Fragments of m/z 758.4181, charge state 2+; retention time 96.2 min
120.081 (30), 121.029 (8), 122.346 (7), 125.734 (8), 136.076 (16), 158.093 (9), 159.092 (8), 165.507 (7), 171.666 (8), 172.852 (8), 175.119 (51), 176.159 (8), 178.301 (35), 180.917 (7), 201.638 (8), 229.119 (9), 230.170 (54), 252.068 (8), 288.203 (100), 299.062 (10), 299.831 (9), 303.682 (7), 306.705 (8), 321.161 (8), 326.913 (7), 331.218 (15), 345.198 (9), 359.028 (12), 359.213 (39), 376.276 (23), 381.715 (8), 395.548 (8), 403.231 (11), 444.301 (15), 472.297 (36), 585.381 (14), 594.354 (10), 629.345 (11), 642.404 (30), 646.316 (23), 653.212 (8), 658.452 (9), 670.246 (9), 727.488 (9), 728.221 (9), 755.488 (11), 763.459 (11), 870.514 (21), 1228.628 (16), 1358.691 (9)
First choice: [TMT6plex]-ELLGLDQDDLR
ID confidence: 99%
PTMs: a TMT 6/10/11-plex tag on the N-terminus; Elemental formula: C62[13C]4H111N16[15N]O23; Error: +4.8 ppm; Bond coverage: 9 of 10; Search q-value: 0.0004; Protein match: Unconventional myosin-VI (Myo6, Q64331); Species: Mus musculus; Measured neutral mass: 1514.822 Da; Peptide ends: one end was not made by the enzyme
Explained peaks: y(1)+ (175.12), y(2)+ (288.20), y(3)+ (403.23), y(5)+ (646.32), b(1)+ (359.21), b(2)+ (472.30), b(3)+ (585.38), b(4)+ (642.40), b(5)+ (755.49), b(6)+ (870.51), b(9)+ (1228.63), y(1)-NH3+ (158.09), a(1)+ (331.22), a(2)+ (444.30), a(5)+ (727.49), LD internal (229.12), cleaved tag (230.17)

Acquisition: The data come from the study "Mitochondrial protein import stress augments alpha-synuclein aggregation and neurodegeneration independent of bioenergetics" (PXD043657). Sample source (organism): Mus musculus. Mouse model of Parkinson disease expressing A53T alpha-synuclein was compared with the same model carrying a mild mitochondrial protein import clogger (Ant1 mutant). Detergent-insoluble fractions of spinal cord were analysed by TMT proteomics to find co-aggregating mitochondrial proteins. Recorded for this sample: material: spinal cord, Triton X-100 insoluble fraction; extract: 0.5% Triton X-100 insoluble fraction. Protease for the digest: trypsin. Spectrometer: Orbitrap Fusion Lumos.